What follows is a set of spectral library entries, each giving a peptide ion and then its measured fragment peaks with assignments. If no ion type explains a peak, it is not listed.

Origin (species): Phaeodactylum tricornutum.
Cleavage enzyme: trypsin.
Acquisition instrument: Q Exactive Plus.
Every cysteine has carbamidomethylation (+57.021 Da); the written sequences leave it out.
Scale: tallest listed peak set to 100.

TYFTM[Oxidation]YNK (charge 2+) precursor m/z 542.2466
[84.081, 68.5] (imm K-NH3)
[87.056, 25.4] (imm N)
[101.108, 5.0] (imm K)
[120.081, 47.6] (imm F)
[129.102, 100.0] (y1-H2O)
[130.086, 18.9] (y1-NH3)
[136.075, 80.1] (imm Y)
[147.112, 28.5] (y1)
[237.122, 83.2] (a2)
[244.128, 2.8] (y2-NH3)
[247.108, 2.7] (b2-H2O)
[261.155, 9.2] (y2)
[265.117, 9.1] (b2)
[424.217, 5.7] (y3)
[608.303, 5.1] (y5-CH4SO)
[672.299, 5.5] (y5)
[755.365, 9.2] (y6-CH4SO)
[819.370, 9.7] (y6)
Conf.: very strong, 99%

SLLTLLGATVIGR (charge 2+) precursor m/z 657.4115
[112.086, 2.1] (imm R-NH3)
[143.117, 3.2] (int(LG-CO))
[158.092, 4.8] (y1-NH3)
[171.112, 3.3] (int(LG))
[173.091, 4.9] (int(AT))
[173.128, 37.2] (a2)
[175.119, 21.4] (y1)
[185.164, 3.9] (int(VI-CO))
[187.143, 4.1] (int(LT-CO))
[197.128, 9.7] (int(LT-H2O))
[199.180, 12.9] (int(LL-CO))
[201.123, 60.5] (b2)
[213.159, 2.6] (int(VI))
[215.138, 13.8] (int(LT))
[227.174, 10.0] (int(LL))
[232.139, 11.7] (y2)
[296.196, 9.1] (b3-H2O)
[310.212, 13.4] (int(LLT-H2O))
[314.205, 13.0] (b3)
[328.224, 4.3] (int(LLT))
[329.182, 3.0] (int(GATV))
[345.222, 5.1] (y3)
[397.243, 28.4] (b4-H2O)
[415.254, 9.8] (b4)
[444.288, 3.4] (y4)
[510.327, 9.0] (b5-H2O)
[545.337, 11.8] (y5)
[616.372, 12.8] (y6)
[673.396, 100.0] (y7)
[786.479, 59.0] (y8)
[899.565, 17.7] (y9)
[1000.616, 30.9] (y10)
[1113.683, 10.0] (y11)
Conf.: very strong, 99%